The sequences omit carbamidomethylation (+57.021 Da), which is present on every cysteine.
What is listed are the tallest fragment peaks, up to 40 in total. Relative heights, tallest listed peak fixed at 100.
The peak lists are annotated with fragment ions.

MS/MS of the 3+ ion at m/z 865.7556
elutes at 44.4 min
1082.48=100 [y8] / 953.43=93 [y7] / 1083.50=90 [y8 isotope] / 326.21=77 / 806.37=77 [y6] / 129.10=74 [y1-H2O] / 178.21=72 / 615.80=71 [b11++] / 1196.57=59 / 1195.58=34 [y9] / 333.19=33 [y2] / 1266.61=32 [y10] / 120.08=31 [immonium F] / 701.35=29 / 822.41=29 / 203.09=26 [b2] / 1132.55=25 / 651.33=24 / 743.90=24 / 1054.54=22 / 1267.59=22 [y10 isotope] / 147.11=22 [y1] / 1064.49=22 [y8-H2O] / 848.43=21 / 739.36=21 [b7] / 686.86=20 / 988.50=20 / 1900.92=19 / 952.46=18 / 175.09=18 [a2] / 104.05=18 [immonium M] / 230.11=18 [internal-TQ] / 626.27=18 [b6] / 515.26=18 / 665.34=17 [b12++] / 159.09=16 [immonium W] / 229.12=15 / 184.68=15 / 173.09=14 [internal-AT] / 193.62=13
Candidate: MATQGHLTFKDVAIEFSQEEWK
Reliability: 0.99
Modified residues: none; Chemical formula: C117H175N29O36S; Calculated mass: 2594.2475 Da; Matched intensity: 62%; Bond coverage: 11 of 21; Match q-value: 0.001; Precursor neutral mass: 2594.245 Da; Residues whose order the peaks leave open: M1-A2, T3-H6, T8-D11, S17-E20

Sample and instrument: Instrument = Orbitrap Fusion ETD; fragmentation = HCD. Sample: chemically synthesised peptides.